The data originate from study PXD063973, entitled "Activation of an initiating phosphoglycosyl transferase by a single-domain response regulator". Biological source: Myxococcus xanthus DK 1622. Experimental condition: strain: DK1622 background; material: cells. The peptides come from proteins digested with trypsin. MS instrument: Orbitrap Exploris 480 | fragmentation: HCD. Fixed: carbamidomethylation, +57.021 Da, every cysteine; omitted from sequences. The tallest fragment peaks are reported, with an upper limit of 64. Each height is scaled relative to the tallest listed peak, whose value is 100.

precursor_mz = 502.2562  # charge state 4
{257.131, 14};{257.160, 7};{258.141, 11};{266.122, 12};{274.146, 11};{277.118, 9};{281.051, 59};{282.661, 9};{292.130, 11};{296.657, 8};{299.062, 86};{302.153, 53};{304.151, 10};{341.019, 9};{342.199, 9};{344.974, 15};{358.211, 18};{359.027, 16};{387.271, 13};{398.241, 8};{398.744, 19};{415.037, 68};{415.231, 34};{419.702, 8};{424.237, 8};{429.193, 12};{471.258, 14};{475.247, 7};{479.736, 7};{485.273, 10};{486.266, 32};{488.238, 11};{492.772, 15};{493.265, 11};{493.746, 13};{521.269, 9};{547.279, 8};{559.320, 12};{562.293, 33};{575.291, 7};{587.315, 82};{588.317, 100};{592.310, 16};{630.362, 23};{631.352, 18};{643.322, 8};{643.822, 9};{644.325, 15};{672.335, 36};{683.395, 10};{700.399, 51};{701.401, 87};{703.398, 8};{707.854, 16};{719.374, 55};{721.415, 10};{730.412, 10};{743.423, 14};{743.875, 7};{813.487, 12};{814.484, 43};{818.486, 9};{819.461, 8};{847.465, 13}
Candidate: TKYQAAGYFEKPFEAQK - 99%
Mods: none
Molecular formula: C94H136N22O27
Share of listed intensity explained: 21%
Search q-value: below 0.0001
What each peak is: y4 475.247, y6 719.374, y7 847.465, y7++ 424.237, y9++ 562.293, y10++ 643.822, y11++ 672.335, y12++ 707.854, b4 521.269, b5 592.310, b5++ 296.657, b11++ 644.325, y2-H2O 257.160, y2-NH3 258.141, y7-H2O++ 415.231, b5-NH3 575.291, internal-AGY 292.130
Further peaks fit a co-eluting peptide: GMLLTAGPGGK/2 at m/z 501.28, with b3 302.153, y4 358.211, y6 486.266, y7 587.315, y8 700.399, y9 813.487